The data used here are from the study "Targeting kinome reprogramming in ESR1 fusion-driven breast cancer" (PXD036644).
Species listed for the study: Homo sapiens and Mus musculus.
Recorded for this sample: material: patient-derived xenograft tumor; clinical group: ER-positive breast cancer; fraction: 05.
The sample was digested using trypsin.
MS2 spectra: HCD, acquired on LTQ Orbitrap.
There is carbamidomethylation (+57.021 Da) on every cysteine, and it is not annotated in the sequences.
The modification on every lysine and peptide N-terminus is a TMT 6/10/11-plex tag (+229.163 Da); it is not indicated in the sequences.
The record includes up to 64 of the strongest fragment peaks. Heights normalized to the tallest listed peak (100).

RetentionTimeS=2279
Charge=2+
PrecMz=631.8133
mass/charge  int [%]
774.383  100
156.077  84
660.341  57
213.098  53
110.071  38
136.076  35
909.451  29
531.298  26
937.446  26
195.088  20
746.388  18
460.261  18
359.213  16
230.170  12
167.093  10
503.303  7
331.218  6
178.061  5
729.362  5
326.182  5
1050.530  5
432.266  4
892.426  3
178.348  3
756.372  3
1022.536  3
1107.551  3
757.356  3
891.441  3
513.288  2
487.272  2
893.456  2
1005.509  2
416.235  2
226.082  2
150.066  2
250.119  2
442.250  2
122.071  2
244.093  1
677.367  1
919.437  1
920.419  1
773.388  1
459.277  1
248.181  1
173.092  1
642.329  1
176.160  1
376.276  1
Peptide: ETAENYLGH
Conf.: 0.99
Other contenders: nothing close
Mods: only the fixed ones
Calculated mass: 1261.6142 Da
Precursor error: -1.7 ppm
Intensity explained: 92%
Neutral mass: 1261.612 Da
Termini: one end was not made by the enzyme
Order not fixed by the main ion series: none
Labelled peaks: [(156.077, "y1"), (213.098, "y2"), (326.182, "y3"), (359.213, "b1"), (460.261, "b2"), (531.298, "b3"), (660.341, "b4"), (774.383, "b5"), (937.446, "b6"), (1050.530, "b7"), (1107.551, "b8"), (195.088, "y2-H2O"), (442.250, "b2-H2O"), (513.288, "b3-H2O"), (642.329, "b4-H2O"), (756.372, "b5-H2O"), (757.356, "b5-NH3"), (919.437, "b6-H2O"), (920.419, "b6-NH3"), (331.218, "a1"), (432.266, "a2"), (503.303, "a3"), (746.388, "a5"), (909.451, "a6"), (1022.536, "a7"), (173.092, "TA internal"), (226.082, "EN-H2O internal"), (244.093, "EN internal"), (110.071, "imm H"), (136.076, "imm Y"), (230.170, "tag ion")]